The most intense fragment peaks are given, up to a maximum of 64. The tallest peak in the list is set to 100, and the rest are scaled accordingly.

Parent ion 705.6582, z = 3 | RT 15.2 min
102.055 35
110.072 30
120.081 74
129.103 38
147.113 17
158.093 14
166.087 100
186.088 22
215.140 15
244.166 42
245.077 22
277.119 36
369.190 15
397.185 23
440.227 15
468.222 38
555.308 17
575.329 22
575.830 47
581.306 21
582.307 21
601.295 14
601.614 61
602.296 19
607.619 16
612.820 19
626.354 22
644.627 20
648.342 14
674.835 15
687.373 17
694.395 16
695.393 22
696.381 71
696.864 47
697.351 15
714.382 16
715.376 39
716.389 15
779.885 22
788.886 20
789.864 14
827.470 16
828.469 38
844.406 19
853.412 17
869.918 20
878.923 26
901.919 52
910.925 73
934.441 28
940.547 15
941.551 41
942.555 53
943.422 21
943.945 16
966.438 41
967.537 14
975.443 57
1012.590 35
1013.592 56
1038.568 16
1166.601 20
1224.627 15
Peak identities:
ion	m/z
y1	166.09
immonium F	120.08
b15(2+)	910.93
b16(2+)	975.44
b15-18(2+)	901.92
b16-18(2+)	966.44
y2-18	277.12
a1	102.06
b13-18(2+)	779.89
b13(2+)	788.89
b14-18(2+)	844.41
b14(2+)	853.41
a2	215.14
b11(2+)	674.84
Sequences that fit:
#1 ELKDM[+15.9949]TSKRQDVEEDEF (prob. 90%)
Formula: C87H139N23O36S
Theoretical neutral mass: 2113.9474 Da
Precursor error: +2.5 ppm
Backbone bonds with an ion: 5 of 16
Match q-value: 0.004
Taxon: Methanococcus maripaludis
Observed mass: 2113.953 Da
Order not shown by the fragments: E1-D11, V12-E13

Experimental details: The study covers Nitratidesulfovibrio vulgaris str. Hildenborough and Methanococcus maripaludis S2. The sample: treatment: monoculture; material: whole cells; medium: CCMA medium, anaerobic, 37 °C; time: stationary phase. Proteins were digested with trypsin. Precursors were fragmented using HCD; instrument: Orbitrap Exploris 480.